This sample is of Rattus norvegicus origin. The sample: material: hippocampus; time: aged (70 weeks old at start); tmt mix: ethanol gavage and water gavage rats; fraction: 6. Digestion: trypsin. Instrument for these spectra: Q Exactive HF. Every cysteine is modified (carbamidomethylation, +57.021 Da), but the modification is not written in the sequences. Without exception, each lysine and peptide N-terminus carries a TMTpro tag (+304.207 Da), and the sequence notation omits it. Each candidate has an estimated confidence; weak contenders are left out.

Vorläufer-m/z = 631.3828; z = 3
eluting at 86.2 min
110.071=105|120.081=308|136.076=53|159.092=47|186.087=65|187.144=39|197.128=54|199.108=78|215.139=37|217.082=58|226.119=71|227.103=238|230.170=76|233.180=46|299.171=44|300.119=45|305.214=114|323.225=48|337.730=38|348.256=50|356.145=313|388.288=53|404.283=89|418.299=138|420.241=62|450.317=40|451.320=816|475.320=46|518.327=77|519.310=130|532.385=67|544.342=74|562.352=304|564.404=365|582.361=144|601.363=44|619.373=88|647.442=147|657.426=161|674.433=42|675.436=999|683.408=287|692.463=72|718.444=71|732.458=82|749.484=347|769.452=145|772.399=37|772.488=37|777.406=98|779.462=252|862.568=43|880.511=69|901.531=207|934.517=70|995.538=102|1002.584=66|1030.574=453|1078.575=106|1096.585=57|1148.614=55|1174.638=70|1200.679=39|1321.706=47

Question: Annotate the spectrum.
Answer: int. GQ (186.087) | int. PE-CO (199.108) | int. PE (227.103) | int. IGQ (299.171) | tag ion (305.214) | int. PEE (356.145) | b1 (418.299) | y1 (451.320) | b2 (475.320) | b3-H2O (544.342) | b3 (562.352) | y2 (564.404) | a4 (647.442) | b4-H2O (657.426) | b4 (675.436) | y3 (692.463) | y4-NH3 (732.458) | y4 (749.484) | b5 (772.488) | y5 (862.568) | b6 (901.531) | a7 (1002.584) | b7 (1030.574) | b9 (1200.679)

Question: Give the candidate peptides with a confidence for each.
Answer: LGSLPEEIGQLK
Chance of being right: 99%

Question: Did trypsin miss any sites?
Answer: No, none.